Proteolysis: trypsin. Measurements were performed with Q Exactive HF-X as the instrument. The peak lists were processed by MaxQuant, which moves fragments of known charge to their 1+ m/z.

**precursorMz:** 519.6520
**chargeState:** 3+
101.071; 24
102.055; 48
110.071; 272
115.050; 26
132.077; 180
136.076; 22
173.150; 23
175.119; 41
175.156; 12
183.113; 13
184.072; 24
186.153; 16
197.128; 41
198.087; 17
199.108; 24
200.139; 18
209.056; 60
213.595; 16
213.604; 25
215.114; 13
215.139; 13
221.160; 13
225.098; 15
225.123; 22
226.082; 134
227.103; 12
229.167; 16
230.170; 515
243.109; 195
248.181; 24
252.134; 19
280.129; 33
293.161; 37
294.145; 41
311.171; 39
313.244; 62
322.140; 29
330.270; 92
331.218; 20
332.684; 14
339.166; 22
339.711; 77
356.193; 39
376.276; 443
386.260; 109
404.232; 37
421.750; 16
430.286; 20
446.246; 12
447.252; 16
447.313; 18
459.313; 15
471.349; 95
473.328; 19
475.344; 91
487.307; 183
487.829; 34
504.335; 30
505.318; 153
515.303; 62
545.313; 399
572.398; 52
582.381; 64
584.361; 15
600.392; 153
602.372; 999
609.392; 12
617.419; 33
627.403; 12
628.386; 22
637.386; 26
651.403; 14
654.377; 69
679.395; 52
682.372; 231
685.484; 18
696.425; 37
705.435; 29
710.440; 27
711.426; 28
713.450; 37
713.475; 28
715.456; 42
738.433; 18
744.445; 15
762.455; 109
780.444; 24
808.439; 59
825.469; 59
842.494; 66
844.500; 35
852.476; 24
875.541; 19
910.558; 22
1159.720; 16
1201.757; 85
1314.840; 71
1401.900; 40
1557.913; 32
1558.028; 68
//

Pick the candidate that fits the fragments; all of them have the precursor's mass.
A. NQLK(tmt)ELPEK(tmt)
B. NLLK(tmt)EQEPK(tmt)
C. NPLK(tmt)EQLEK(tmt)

Option: A; peptide: NQLK(tmt)ELPEK(tmt). Matched b and y ions: 12 for A, 3 for B and 2 for C.

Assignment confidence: 0.99
Peak labels:
101.071  Q immonium
102.055  E immonium
215.114  a(2)
225.098  b(2)-H2O
226.082  b(2)-NH3
230.170  cleaved tag
243.109  b(2)
339.166  b(3)-NH3
356.193  b(3)
376.276  y(1)
421.750  b(5)++
487.307  y(2)-H2O
505.318  y(2)
582.381  LK(tmt)E-H2O internal
584.361  y(3)-H2O
600.392  LK(tmt)E internal
602.372  y(3)
696.425  b(4)-NH3
713.450  b(4)
713.475  LK(tmt)EL internal
715.456  y(4)
825.469  b(5)-NH3
842.494  b(5)
844.500  y(5)
1201.757  y(6)
1314.840  y(7)